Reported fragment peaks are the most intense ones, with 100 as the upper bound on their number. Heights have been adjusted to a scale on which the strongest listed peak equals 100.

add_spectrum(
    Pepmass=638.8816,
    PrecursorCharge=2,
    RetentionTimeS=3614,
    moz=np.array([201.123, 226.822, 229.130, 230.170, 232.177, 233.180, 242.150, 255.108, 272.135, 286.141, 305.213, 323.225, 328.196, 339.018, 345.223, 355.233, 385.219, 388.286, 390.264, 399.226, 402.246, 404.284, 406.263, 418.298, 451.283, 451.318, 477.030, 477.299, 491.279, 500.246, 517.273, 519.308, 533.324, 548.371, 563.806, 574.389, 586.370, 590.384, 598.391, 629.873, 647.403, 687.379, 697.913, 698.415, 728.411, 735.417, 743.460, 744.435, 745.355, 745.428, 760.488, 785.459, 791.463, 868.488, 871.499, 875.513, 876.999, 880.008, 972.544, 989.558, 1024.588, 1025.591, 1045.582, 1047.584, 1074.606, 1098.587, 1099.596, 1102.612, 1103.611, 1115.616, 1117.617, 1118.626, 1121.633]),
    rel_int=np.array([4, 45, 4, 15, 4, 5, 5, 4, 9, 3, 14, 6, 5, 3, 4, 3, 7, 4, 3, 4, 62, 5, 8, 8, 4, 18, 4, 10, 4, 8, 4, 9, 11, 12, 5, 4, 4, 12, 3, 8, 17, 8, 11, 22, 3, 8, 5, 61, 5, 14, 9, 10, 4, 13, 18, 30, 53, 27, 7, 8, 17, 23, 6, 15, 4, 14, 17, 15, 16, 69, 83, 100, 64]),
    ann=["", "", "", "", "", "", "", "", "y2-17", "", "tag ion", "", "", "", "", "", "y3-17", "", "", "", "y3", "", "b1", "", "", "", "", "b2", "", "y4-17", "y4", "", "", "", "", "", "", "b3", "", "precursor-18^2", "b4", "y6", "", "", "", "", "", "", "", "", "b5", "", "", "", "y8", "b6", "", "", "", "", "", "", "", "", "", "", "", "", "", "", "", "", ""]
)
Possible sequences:
- [TMTpro]-TALGIDINR [near certain, 99%]
Molecular formula: C49[13C]7H98N14[15N]2O17 | Error: +1.2 ppm | Cleavages seen: 6 of 8 | From protein: DNA repair protein RadA (radA, Q6MJQ7) | Precursor neutral mass: 1275.749 Da | Residues whose order the peaks leave open: I7-R9

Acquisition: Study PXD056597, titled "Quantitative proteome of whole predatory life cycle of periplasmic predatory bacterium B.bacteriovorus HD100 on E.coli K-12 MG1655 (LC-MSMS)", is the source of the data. The sample comes from Bdellovibrio bacteriovorus HD100. The sample: strain: HD100 and K-12 MG1655; material: cell pellet; genotype: wild type; medium: Ca/HEPES buffer. Enzyme used for proteolysis: trypsin. Mass spectrometer used: Orbitrap Fusion Lumos.